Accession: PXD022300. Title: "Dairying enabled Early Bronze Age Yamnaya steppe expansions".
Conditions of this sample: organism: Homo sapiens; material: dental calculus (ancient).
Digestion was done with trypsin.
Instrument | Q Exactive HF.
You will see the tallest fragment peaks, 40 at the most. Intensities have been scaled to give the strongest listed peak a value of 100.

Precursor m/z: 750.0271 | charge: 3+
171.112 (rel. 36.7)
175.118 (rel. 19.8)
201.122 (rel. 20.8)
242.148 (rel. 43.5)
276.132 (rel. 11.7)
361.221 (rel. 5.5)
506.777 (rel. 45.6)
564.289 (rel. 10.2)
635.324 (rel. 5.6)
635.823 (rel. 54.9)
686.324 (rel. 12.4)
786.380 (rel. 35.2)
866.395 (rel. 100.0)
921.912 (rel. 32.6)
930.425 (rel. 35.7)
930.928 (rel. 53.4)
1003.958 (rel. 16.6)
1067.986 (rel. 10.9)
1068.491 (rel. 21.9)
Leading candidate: LGAFQC(cam)TVEDDERGPIEGVR
Match confidence: 0.99
Other contenders: none in contention
Molecular formula: C94H150N28O34S
Monoisotopic mass: 2247.0590 Da
Precursor mass error: +0.2 ppm
Intensity explained: 88%
Bond coverage: 10 of 19
Interpreted peaks: 866.395 = y15++ | 930.928 = y16++ M+1 | 506.777 = y9++ | 242.148 = b3 | 171.112 = b2 | 930.425 = y16++ | 786.380 = y14++ | 921.912 = y16-NH3++ | 1068.491 = y19++ M+1 | 201.122 = internal TV | 175.118 = y1 | 1003.958 = y17++ | 686.324 = y12++ | 276.132 = internal FQ | 1067.986 = y19++ | 564.289 = y10++